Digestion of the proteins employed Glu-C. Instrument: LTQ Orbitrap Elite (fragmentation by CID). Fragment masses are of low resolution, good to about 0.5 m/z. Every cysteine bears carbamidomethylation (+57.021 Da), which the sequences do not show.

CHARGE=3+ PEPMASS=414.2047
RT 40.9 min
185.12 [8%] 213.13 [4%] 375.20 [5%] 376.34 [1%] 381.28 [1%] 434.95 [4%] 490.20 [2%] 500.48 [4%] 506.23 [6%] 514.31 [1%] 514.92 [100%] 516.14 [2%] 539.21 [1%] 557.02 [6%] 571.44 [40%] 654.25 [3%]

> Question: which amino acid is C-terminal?
Glutamate, written E.

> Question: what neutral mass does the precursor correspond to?
1239.592 Da [(m/z − 1.00728) × 3].

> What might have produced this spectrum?
VLCYSKDARE
ID confidence: 0.99
Close rivals: none close

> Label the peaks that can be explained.
a2: 185.12
b2: 213.13
y3: 375.20
y3 13C: 376.34
y7²⁺: 434.95
y8²⁺: 514.92
y9²⁺: 571.44

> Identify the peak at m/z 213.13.
That's b2 at m/z 213.13, in other words the first 2 residues (VL), charge 1+.

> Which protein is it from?
Fatty acid synthase subunit alpha (fas2, Q10289), residues 79 to 88.

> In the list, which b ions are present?
b2.

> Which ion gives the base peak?
The peak at m/z 514.92 is assigned to y8²⁺, which represents the last 8 residues (CYSKDARE), charge 2+.